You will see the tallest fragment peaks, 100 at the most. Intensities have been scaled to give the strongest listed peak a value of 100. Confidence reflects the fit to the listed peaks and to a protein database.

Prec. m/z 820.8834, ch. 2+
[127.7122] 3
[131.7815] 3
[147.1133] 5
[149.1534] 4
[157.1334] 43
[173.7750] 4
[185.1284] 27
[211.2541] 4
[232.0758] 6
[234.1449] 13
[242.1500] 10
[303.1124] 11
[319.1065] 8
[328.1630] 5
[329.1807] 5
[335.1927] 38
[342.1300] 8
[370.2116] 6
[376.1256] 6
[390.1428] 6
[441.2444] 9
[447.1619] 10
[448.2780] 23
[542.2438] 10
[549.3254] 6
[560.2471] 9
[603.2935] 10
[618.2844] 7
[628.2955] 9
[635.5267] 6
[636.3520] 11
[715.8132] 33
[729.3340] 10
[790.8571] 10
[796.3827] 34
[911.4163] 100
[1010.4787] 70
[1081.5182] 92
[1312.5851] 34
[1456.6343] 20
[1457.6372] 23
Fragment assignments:
y1 147.1133
y2 234.1449
y3 335.1927
y4 448.2780
y5 549.3254
y6 636.3520
y7 796.3827
y8 911.4163
y9 1010.4787
y10 1081.5182
b6 560.2471
b6-H2O 542.2438
Candidates, best first:
  [Carbamyl]-ALGSGMAVDC[Carbamidomethyl]STLTSK (confidence 99%)
Modified residues: carbamylation on the N-terminus and carbamidomethylation on C10
Molecular formula: C65H113N19O26S2
Share of listed intensity explained: 55%
Bonds covered: 10 of 15
Source protein: Tumor-associated calcium signal transducer 2 (TACSTD2, P09758)
Residues: 57-72
Neutral mass: 1639.752 Da

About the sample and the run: Source organism: Homo sapiens. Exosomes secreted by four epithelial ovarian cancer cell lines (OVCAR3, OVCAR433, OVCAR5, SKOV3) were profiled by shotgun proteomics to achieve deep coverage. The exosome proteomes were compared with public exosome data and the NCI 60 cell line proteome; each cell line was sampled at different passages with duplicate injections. Sample details: strain: OVCAR433; material: exosomes from cell culture; health: epithelial ovarian cancer; method: Q Exactive LC-MS/MS. Digestion was done with trypsin. The technique used to fragment the peptides was HCD.